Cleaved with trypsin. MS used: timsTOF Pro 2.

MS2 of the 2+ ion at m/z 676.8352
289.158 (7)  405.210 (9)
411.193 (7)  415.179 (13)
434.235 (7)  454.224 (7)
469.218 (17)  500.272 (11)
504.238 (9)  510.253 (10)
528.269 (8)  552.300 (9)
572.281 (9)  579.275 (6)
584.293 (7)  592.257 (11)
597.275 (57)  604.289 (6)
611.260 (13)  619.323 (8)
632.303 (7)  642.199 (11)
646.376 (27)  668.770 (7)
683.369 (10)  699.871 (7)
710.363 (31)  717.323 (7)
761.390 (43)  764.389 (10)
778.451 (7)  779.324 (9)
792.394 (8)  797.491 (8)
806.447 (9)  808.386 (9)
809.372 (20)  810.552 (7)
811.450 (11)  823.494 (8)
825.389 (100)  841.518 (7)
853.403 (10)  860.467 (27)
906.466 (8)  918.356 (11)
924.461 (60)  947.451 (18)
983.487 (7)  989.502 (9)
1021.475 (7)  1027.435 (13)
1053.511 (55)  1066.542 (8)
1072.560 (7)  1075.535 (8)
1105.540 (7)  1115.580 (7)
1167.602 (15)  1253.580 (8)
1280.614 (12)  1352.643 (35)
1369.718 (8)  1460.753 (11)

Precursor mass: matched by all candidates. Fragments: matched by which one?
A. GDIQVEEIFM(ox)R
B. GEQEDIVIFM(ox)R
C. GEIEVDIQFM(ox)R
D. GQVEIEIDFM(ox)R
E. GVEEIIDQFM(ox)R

C (GEIEVDIQFM(ox)R). Series b and y, matched ions: 1 for A, 1 for B, 7 for C, 2 for D and 5 for E.

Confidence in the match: 90%
Identified fragments: 411.193 is b4-18 | 454.224 is y7-17^2+ | 469.218 is y3 | 500.272 is a5 | 510.253 is b5-18 | 528.269 is b5 | 597.275 is y4 | 710.363 is y5 | 761.390 is y6-64 | 825.389 is y6 | 906.466 is y7-18 | 924.461 is y7 | 989.502 is y8-64 | 1053.511 is y8 | 1352.643 is precursor